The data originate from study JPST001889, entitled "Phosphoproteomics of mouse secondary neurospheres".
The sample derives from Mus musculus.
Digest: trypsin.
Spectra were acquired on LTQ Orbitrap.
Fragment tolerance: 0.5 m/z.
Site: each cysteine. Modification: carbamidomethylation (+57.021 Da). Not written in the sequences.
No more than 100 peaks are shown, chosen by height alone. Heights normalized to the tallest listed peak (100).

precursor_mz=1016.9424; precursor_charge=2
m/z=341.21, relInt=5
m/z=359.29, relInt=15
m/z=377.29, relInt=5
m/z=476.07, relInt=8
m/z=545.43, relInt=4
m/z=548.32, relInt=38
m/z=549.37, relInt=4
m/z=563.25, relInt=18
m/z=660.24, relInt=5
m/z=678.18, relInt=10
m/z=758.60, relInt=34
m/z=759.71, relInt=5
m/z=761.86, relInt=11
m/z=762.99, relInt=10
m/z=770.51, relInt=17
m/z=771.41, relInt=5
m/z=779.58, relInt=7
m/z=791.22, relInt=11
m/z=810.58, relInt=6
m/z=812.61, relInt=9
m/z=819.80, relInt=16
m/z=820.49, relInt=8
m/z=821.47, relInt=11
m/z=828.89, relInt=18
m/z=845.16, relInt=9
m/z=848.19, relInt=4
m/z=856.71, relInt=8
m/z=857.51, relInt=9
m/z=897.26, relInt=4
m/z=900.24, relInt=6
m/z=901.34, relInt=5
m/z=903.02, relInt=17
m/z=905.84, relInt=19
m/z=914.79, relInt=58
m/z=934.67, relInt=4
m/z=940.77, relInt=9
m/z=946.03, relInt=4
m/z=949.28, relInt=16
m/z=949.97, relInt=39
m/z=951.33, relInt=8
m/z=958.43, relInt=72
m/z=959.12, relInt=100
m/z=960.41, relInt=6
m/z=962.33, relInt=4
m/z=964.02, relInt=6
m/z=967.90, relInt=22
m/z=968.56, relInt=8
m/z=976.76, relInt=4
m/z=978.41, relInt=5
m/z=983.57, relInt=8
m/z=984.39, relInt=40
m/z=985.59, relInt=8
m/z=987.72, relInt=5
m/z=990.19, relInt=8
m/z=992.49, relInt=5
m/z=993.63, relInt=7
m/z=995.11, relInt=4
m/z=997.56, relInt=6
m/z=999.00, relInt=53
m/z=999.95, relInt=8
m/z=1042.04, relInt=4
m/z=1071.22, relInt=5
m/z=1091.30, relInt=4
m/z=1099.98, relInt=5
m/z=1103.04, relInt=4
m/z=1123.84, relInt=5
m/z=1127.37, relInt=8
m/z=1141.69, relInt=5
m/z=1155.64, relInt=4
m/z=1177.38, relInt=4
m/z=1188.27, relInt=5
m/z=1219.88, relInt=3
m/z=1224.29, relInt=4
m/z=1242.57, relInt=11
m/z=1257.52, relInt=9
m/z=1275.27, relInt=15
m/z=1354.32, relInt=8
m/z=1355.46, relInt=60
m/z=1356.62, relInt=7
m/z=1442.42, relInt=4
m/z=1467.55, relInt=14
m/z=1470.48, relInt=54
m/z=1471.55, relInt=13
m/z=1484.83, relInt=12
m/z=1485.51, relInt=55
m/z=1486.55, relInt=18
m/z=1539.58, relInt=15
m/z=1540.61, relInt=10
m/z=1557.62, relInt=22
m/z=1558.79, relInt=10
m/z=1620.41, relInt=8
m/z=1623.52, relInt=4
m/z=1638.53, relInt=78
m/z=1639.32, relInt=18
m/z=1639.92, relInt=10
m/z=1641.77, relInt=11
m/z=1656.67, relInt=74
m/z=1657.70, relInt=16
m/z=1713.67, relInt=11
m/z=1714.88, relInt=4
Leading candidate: DLYRPLSS(ph)DDLDSVGDSV (prob. 0.75); DLYRPLS(ph)SDDLDSVGDSV (prob. 0.25)
The site of the modification is ambiguous.
From protein: Isoform 2 of Serine/threonine-protein kinase DCLK1 (Dclk1, Q9JLM8-2) | Position in protein: 346-363 | Taxon: Mus musculus | Neutral mass: 2031.870 Da
Ion assignments under the best match: 377.29 is y4 | 476.07 is y5 | 548.32 is b4 | 549.37 is b4 iso1 | 563.25 is y6 | 660.24 is y7-H2O | 678.18 is y7 | 758.60 is b6 | 759.71 is b6 iso1 | 791.22 is y8 | 821.47 is y15++ | 828.89 is b14++ | 857.51 is b15++ | 903.02 is y16++ | 914.79 is b16++ | 958.43 is b17++ | 967.90 is p-H3PO4++ | 984.39 is a8 | 1127.37 is b9 | 1177.38 is y12-H3PO4 | 1188.27 is y11 | 1242.57 is b10 | 1257.52 is b11-H3PO4 | 1275.27 is y12 | 1355.46 is b11 | 1356.62 is b11 iso1 | 1467.55 is y14-H2O | 1470.48 is b12 | 1471.55 is b12 iso1 | 1485.51 is y14 | 1486.55 is y14 iso1 | 1539.58 is b13-H2O | 1557.62 is b13 | 1623.52 is y15-H2O | 1638.53 is b14-H2O | 1641.77 is y15 | 1656.67 is b14 | 1657.70 is b14 iso1 | 1713.67 is b15